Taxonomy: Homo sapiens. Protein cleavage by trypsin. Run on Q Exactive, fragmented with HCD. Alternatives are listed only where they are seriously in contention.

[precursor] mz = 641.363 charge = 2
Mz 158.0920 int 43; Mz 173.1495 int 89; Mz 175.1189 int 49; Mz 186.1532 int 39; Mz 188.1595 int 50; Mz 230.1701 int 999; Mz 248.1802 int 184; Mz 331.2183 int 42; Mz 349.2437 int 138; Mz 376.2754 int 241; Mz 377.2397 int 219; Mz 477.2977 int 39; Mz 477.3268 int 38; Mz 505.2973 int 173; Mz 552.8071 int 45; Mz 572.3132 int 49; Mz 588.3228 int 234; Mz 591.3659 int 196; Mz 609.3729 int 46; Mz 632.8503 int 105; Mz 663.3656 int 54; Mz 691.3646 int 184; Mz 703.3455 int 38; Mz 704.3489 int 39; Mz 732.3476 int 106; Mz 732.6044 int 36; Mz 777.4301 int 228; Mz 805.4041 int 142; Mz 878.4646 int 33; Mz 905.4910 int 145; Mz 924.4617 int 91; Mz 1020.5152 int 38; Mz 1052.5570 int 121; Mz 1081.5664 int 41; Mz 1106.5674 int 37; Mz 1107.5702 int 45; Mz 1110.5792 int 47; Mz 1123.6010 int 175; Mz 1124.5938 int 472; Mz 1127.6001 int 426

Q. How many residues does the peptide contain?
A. Length: 7 residues.

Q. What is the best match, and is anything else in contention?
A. (tmt)-FQGENTK(tmt) [0.99]

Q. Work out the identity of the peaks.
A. 230.17 (cleaved tag) | 376.28 (y1) | 777.43 (y5) | 377.24 (b1) | 591.37 (y3) | 691.36 (b4) | 505.30 (b2) | 905.49 (y6) | 805.40 (b5) | 349.24 (a1) | 632.85 (parent-NH3 2+) | 663.37 (a4) | 477.30 (a2) | 477.33 (y2)

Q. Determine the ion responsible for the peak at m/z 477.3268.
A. m/z 477.3268 is labelled y2, which refers to the last 2 residues (TK), charge 1+.

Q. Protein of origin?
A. Coiled-coil domain-containing protein 124 (CCDC124, Q96CT7), residues 5 to 11.